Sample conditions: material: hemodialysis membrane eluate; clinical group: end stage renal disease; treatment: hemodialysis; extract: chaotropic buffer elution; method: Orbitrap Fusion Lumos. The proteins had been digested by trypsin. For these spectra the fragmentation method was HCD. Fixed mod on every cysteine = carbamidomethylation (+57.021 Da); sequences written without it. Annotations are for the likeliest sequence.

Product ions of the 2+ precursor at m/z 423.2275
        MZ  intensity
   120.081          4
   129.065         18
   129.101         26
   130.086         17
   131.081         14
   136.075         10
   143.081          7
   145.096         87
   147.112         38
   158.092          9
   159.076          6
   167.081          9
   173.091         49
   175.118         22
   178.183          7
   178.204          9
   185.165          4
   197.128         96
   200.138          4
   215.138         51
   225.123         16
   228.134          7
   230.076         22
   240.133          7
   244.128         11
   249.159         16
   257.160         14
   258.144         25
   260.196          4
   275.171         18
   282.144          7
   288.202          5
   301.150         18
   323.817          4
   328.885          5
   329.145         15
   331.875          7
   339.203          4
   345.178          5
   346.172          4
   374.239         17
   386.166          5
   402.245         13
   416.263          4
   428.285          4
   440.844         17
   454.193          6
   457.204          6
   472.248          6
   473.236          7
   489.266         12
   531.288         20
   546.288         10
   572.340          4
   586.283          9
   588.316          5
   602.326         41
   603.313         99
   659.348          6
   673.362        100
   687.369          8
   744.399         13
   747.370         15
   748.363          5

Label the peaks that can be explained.
175.118,y1 +R
288.202,y2 +I
402.245,y3 +N
531.288,y4 +E
602.326,y5 +A
673.362,y6 +A
744.399,y7 +A
173.091,b2 +TA
244.128,b3 +A
158.092,y1-NH3
145.096,a2
386.166,int AAEN

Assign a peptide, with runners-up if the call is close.
TAAAENIR
P(correct): 99%